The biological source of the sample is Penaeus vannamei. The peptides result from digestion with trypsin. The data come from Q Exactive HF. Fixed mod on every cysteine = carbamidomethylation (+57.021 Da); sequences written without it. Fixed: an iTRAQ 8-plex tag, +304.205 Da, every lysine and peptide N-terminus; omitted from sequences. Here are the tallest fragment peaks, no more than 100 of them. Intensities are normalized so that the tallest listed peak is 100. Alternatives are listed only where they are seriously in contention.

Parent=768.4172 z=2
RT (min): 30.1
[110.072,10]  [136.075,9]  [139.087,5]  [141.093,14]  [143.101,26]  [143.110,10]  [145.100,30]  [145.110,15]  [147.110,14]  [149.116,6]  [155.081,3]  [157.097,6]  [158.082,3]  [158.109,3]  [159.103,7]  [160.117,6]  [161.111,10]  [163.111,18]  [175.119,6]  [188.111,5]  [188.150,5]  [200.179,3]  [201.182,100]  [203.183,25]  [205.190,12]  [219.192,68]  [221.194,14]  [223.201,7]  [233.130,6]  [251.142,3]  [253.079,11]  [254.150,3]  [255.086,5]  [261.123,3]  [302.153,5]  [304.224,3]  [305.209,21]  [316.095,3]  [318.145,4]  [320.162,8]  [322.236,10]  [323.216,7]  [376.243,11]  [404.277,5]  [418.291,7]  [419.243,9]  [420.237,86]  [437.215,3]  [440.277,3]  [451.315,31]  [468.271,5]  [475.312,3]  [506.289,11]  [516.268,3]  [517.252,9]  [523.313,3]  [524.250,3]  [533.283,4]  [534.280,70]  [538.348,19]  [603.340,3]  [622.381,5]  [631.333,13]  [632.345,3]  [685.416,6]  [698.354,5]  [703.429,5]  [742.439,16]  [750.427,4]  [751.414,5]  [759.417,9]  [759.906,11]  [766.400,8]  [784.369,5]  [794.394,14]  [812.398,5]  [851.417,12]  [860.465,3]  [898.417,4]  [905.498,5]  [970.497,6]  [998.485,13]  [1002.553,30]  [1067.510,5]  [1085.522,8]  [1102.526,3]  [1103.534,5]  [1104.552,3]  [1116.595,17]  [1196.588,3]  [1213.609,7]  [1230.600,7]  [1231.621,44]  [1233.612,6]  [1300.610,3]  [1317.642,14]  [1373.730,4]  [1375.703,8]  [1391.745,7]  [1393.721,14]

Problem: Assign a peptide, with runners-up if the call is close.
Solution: DNPYGFSK
Chance of being right: 99%
Close rivals: n/a

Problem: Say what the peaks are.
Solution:
451.315 → y1
538.348 → y2
685.416 → y3
742.439 → y4
905.498 → y5
1002.553 → y6
1116.595 → y7
420.237 → b1
534.280 → b2
631.333 → b3
794.394 → b4
851.417 → b5
998.485 → b6
1085.522 → b7
516.268 → b2-H2O
517.252 → b2-NH3
1067.510 → b7-H2O
506.289 → a2
603.340 → a3
766.400 → a4
759.417 → parent-H2O++
759.906 → parent-NH3++
318.145 → internal-PYG
136.075 → imm Y

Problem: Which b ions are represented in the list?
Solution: b1, b2, b3, b4, b5, b6 and b7.

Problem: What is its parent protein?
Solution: Fibronectin type-III domain-containing protein (C7M84_013953, A0A423SUM8), residues 64 to 71; number of other genes with the same peptide: 1.